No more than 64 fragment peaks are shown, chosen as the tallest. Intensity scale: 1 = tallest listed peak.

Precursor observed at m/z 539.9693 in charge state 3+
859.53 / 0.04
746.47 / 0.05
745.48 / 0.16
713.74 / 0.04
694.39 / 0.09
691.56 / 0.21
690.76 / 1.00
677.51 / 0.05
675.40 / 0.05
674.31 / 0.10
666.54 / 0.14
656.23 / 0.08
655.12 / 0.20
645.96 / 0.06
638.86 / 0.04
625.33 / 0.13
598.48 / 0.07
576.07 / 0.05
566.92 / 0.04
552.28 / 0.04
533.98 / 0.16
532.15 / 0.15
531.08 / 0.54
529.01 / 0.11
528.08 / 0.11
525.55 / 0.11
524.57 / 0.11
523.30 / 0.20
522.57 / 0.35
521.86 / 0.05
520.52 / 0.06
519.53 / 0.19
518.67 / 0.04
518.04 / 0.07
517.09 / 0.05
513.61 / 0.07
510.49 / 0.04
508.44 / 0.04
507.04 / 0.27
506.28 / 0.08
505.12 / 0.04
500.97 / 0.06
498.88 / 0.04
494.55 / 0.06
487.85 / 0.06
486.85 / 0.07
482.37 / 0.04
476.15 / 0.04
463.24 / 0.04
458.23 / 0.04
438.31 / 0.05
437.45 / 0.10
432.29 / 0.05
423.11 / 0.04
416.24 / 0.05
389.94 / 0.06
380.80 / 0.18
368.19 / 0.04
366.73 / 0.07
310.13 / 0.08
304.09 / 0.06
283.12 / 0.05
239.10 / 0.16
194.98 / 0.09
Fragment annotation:
y12(2+)	690.76
y11(2+)	655.12
b7(2+)	380.80
b2	239.10
y6	745.48
y5	674.31
b8(2+)	437.45
b3	310.13
y10(2+)	598.48
y2	304.09
y6 iso1	746.47
y5 iso1	675.40
y3	432.29
b5	552.28
b4	423.11
Suggested sequence: THAIEAHLAELKER, 99%
Modifications: none | Calculated monoisotopic mass: 1616.8635 Da | Error: +14.0 ppm | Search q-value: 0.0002 | Order taken from the database: T1-H2, A6-H7, E10-L11, E13-R14

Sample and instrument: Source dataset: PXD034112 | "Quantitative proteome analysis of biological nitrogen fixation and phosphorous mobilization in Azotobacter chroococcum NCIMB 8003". Recorded for this sample: organism: Azotobacter chroococcum; strain: NCIMB 8003; material: cells. Protease: trypsin. Peptides were fragmented with CID and the spectra were recorded on Orbitrap Fusion. Fragments were measured at unit resolution, so match them within 0.5 m/z.